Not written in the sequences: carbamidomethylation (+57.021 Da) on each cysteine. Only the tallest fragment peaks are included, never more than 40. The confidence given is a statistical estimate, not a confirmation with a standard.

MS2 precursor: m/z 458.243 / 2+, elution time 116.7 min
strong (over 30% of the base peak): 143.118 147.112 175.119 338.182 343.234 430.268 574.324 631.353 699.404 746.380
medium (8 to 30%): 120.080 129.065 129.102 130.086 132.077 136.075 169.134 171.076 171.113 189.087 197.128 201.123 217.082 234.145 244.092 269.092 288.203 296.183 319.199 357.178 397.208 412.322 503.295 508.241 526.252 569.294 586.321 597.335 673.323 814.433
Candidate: TDLQDPVK, probability 0.99
Theoretical neutral mass: 914.4709 Da; Backbone bonds with an ion: 5 of 7; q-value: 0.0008; Protein's organism: Mycobacterium tuberculosis
Fragment matches: 129.102: y1-H2O, 130.086: y1-NH3, 147.112: y1, 189.087: a2, 217.082: b2, 343.234: y3, 357.178: int. DLQ, 569.294: y5-NH3, 586.321: y5, 699.404: y6, 814.433: y7

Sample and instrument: Species: Mycobacterium tuberculosis H37Rv. The protein sample was treated with trypsin for digestion. Spectrometer: Orbitrap Eclipse.